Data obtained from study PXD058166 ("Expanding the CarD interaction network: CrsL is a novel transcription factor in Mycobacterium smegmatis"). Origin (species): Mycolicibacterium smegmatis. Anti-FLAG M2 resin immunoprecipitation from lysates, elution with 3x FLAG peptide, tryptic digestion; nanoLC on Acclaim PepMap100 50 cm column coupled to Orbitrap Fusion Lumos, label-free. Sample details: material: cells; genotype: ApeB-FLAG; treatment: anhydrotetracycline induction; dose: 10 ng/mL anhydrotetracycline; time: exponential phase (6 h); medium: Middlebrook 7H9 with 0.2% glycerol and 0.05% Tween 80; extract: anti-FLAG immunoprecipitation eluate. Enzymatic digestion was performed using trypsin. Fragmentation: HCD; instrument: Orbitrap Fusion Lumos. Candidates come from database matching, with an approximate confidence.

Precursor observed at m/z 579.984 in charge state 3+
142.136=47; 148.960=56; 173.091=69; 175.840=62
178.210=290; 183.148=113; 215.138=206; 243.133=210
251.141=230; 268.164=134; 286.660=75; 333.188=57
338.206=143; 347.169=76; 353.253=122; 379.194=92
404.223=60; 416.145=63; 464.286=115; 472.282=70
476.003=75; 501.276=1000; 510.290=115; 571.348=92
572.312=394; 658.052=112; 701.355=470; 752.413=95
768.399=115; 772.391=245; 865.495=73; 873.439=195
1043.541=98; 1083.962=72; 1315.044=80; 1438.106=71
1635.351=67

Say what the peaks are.
173.091 = int TA; 215.138 = a2; 243.133 = b2; 251.141 = y5^2+; 268.164 = int PLG; 286.660 = y6^2+; 333.188 = y3; 338.206 = b3-H2O; 404.223 = y4; 501.276 = y5; 572.312 = y6; 701.355 = y7; 752.413 = b7; 772.391 = y8; 865.495 = b8; 873.439 = y9; 1043.541 = y11

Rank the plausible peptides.
ELLEPLGLTAEAPAGTR
Certainty: 99%